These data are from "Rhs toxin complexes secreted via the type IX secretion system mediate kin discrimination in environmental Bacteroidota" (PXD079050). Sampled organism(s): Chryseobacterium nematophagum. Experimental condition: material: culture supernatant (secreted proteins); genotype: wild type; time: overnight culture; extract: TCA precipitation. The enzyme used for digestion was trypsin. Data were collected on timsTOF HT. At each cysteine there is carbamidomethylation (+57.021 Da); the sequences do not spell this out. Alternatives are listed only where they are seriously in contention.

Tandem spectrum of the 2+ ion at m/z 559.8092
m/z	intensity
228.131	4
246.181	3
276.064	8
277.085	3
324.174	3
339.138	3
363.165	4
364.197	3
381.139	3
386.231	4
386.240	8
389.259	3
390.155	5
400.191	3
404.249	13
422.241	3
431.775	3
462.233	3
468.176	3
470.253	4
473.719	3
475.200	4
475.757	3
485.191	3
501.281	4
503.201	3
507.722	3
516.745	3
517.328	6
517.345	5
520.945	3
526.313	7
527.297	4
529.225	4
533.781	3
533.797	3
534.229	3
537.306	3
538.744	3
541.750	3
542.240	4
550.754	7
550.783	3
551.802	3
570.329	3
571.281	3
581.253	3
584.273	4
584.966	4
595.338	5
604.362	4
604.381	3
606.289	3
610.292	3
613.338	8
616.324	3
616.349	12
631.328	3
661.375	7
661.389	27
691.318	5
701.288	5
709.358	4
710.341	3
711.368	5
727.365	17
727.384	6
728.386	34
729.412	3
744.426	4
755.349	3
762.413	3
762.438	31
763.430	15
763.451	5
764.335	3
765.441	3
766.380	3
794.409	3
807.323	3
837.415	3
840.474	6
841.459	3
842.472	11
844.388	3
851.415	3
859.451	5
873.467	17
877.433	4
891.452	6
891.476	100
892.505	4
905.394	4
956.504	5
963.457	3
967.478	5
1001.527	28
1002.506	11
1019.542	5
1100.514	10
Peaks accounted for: 246.181: y2 | 404.249: y4 | 517.328: y5 | 604.362: y6 | 661.389: y7 | 762.438: y8 | 891.476: y9 | 1019.542: y10 | 228.131: b2 | 386.240: y4-H2O | 744.426: y8-H2O | 873.467: y9-H2O | 1001.527: y10-H2O | 1002.506: y10-NH3 | 584.273: b6-H2O | 755.349: b8-NH3
What it could be:
  VQETGSIGTVK	0.99
Molecular formula: C47H83N13O18
Intensity explained: 40%
Bonds covered: 8 of 10
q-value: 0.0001
Protein: F5/8 type C domain-containing protein (D1632_13725, A0A3M7L7B7)
Position in protein: 367-377
Organism: Chryseobacterium nematophagum
Observed mass: 1117.604 Da